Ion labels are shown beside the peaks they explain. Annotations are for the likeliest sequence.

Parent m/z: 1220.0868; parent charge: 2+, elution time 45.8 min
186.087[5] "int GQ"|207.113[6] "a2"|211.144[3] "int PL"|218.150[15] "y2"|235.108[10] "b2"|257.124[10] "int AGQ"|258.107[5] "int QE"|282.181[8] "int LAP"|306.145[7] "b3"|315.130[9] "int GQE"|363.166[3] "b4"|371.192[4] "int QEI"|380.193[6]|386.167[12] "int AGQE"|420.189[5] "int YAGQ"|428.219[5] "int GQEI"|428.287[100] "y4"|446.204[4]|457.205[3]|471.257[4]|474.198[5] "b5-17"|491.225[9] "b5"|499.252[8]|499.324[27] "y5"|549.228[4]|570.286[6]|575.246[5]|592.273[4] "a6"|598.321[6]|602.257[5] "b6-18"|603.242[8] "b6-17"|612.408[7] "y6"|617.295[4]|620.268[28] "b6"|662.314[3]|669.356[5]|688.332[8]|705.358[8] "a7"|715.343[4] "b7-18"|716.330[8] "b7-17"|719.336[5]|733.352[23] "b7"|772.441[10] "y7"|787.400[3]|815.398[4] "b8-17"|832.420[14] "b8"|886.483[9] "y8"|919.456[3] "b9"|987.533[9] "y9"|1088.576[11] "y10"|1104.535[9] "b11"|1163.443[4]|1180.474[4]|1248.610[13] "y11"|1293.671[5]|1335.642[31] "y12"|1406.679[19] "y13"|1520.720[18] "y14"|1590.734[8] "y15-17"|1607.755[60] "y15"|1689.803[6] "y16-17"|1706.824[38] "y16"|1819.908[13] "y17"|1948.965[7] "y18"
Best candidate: AYAGQEIVSNASC[Carbamidomethyl]TTNC[Carbamidomethyl]LAPLAK
ID confidence: confident
Alternatives: none in contention
Modified residues: carbamidomethylation on C13 and carbamidomethylation on C17
Calculated mass: 2438.1570 Da
Precursor mass error: +0.8 ppm
Intensity explained: 88%
Bonds covered: 19 of 22
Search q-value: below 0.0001
Species: Photorhabdus laumondii
Residues whose order the peaks leave open: A1-Y2, P20-L21, A22-K23

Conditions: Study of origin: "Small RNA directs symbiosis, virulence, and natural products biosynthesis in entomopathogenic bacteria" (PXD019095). Origin (species): Photorhabdus laumondii. Proteins were digested with trypsin. Instrument = Q Exactive.